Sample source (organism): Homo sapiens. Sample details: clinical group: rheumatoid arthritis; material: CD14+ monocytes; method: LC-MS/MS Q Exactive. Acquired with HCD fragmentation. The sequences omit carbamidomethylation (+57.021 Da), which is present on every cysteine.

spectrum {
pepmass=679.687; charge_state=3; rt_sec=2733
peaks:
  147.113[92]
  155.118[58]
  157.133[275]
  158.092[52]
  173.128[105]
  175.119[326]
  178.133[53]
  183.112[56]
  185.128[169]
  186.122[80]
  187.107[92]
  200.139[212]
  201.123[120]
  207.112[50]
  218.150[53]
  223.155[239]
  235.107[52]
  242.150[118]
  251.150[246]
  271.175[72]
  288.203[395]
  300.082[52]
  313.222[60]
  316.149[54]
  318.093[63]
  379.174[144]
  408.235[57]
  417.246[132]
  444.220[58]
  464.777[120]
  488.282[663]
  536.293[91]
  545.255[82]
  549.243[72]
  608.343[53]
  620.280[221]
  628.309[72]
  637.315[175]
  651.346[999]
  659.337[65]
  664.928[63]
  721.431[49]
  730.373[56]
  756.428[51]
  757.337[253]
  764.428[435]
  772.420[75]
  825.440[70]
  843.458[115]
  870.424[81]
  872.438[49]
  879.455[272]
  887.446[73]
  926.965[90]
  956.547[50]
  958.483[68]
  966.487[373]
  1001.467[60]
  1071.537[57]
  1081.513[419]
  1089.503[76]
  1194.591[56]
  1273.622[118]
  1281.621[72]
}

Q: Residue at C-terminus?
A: Arginine, i.e. R.

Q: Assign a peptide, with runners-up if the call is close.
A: LAKGKEESLDSDLYAELR
Est. probability: 99%

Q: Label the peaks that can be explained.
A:
m/z 175.119: y1
m/z 288.203: y2
m/z 417.246: y3
m/z 488.282: y4
m/z 651.346: y5
m/z 764.428: y6
m/z 879.455: y7
m/z 966.487: y8
m/z 1081.513: y9
m/z 1194.591: y10
m/z 1281.621: y11
m/z 926.965: y16²⁺
m/z 185.128: b2
m/z 313.222: b3
m/z 756.428: b7
m/z 843.458: b8
m/z 956.547: b9
m/z 536.293: b10²⁺
m/z 1273.622: b12
m/z 637.315: b12²⁺
m/z 158.092: y1-NH3
m/z 271.175: y2-NH3
m/z 825.440: b8-H2O
m/z 628.309: b12-H2O²⁺
m/z 157.133: a2
m/z 173.128: SL-CO internal
m/z 183.112: SL-H2O internal
m/z 186.122: KG internal
m/z 200.139: AK internal
m/z 201.123: SL internal
m/z 207.112: YA-CO internal
m/z 235.107: YA internal
m/z 300.082: DSD-H2O internal
m/z 316.149: SLD internal
m/z 318.093: DSD internal

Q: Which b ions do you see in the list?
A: b2, b3, b7, b8, b9, b10 and b12.